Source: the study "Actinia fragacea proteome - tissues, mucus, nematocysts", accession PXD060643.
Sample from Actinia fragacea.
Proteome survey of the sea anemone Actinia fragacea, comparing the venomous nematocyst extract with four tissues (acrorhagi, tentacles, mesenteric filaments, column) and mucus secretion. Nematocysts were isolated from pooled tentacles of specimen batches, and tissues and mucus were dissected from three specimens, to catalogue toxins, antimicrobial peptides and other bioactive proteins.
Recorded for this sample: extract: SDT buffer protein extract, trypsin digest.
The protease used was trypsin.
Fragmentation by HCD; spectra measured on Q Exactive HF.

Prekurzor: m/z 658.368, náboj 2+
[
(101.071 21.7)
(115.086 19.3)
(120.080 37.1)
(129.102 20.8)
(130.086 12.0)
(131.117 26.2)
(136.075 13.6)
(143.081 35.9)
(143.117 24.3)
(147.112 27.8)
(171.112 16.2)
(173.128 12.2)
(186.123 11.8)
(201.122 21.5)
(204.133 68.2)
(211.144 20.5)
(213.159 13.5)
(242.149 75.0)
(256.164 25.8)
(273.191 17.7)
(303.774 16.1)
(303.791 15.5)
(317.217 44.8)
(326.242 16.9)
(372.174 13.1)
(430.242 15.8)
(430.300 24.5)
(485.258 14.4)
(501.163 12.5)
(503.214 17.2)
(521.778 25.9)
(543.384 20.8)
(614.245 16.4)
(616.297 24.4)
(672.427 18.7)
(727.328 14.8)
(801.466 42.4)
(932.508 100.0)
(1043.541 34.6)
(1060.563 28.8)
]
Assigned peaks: 101.071 Imm-Q | 115.086 a2 | 129.102 y1-H2O | 130.086 y1-NH3 | 143.081 b2 | 143.117 internal-IG-CO | 147.112 y1 | 171.112 internal-IG | 186.123 y2-H2O | 204.133 y2 | 242.149 internal-LQ | 256.164 b3 | 317.217 y3 | 372.174 internal-EEL | 430.300 y4 | 485.258 internal-EELL | 503.214 internal-MEEL | 521.778 y9-H2O++ | 543.384 y5 | 672.427 y6 | 801.466 y7 | 932.508 y8 | 1043.541 y9-NH3 | 1060.563 y9
Candidate: AALQMEELLIGK
Assignment confidence: 0.99
Not ruled out: -
Elemental formula: C58H102N14O18S
Monoisotopic mass: 1314.7217 Da
Protein: Uncharacterized protein LOC116298201 (LOC116298201, A0A6P8I1M4)
Location: 505-516
Observed mass: 1314.721 Da
Peptide ends: one end was not made by the enzyme
Stretches of unproven order: none